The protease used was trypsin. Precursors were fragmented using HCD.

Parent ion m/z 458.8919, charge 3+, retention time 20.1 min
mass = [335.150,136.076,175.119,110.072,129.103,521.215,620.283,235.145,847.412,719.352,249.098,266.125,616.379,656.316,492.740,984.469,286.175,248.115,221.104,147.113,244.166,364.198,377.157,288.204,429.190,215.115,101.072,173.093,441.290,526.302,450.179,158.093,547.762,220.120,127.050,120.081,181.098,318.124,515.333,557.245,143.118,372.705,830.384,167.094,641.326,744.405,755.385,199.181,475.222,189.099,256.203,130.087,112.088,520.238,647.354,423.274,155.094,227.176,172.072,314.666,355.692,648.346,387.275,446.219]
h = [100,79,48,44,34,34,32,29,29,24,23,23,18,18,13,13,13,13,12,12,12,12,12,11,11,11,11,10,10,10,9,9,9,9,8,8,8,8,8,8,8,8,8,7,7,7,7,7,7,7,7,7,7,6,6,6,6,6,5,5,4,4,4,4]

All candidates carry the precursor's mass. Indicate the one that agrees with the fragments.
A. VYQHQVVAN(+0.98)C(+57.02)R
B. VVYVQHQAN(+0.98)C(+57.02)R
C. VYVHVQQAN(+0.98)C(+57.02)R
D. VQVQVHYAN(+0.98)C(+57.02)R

Answer: A (VYQHQVVAN(+0.98)C(+57.02)R). Matches (b and y ions) = 11 for A, 4 for B, 4 for C and 4 for D.

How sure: secure
Labelled peaks:
immonium Q: 101.072
immonium H: 110.072
immonium R-NH3: 112.088
immonium Y: 136.076
y1-NH3: 158.093
y1: 175.119
a2: 235.145
QH internal: 266.125
y2-NH3: 318.124
y2: 335.150
YQH internal: 429.190
y3: 450.179
y8++: 492.740
y4: 521.215
YQHQ internal: 557.245
y5: 620.283
b5: 656.316
y6: 719.352
b6: 755.385
y7-NH3: 830.384
y7: 847.412
y8: 984.469